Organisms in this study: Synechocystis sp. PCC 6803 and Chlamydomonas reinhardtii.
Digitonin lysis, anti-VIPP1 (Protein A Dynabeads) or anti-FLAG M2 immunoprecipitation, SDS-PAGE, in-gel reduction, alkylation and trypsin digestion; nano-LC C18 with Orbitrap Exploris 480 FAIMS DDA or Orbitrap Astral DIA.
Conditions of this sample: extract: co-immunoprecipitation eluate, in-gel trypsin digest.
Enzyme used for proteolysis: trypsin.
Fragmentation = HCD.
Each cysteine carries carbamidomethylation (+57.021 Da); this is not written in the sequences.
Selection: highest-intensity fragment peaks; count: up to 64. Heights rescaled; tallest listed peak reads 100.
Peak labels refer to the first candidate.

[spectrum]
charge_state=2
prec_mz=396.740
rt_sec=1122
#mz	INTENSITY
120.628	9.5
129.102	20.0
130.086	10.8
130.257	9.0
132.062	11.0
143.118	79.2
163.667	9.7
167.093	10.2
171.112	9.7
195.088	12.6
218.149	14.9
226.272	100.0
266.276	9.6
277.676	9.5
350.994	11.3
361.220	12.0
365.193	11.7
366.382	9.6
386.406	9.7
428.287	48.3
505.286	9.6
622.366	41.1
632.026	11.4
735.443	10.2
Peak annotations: y(1)-H2O 129.10; y(1)-NH3 130.09; a(2) 143.12; int(GH-CO) 167.09; b(2) 171.11; int(GH) 195.09; y(2) 218.15; y(7)++ 361.22; b(4) 365.19; y(4) 428.29; y(6) 622.37
Candidate sequences:
- AVGHPIAK (confidence 0.95)
Theoretical neutral mass: 791.4654 Da; Intensity explained: 55%; Bonds covered: 4 of 7; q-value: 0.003; Protein match: Carbamoyl phosphate synthase arginine-specific large chain, chloroplastic (CHLRE_08g358580v5, A0A2K3DGA4); Species: Chlamydomonas reinhardtii; Measured neutral mass: 791.465 Da